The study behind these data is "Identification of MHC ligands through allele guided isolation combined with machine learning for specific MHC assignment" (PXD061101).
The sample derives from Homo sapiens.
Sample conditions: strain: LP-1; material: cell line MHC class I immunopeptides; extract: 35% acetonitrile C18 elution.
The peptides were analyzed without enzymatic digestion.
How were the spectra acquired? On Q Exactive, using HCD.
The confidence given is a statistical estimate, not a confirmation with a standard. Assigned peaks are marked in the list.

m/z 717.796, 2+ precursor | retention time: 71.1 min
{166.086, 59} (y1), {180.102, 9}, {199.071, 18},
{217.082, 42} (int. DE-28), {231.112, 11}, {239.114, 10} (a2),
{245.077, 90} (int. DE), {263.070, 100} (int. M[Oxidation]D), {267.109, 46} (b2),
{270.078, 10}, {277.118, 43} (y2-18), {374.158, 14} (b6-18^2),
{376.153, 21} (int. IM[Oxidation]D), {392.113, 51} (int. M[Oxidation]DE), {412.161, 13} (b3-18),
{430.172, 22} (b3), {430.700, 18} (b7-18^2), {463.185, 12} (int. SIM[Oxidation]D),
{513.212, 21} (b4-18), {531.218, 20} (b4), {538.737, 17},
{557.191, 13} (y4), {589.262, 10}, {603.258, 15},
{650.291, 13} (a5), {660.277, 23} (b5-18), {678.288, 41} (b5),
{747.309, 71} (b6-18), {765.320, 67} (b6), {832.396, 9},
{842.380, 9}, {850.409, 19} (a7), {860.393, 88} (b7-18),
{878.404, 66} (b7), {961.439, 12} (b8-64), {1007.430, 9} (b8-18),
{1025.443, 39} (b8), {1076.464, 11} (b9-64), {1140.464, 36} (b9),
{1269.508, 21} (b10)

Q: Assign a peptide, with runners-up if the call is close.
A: {"HEYTFSIM[Oxidation]DEF": "99%"}

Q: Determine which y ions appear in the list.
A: y1 and y4.

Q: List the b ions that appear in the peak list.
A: b2, b3, b4, b5, b6, b7, b8, b9 and b10.

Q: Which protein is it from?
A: Protein Churchill (CHURC1, Q8WUH1), residues 71 to 81.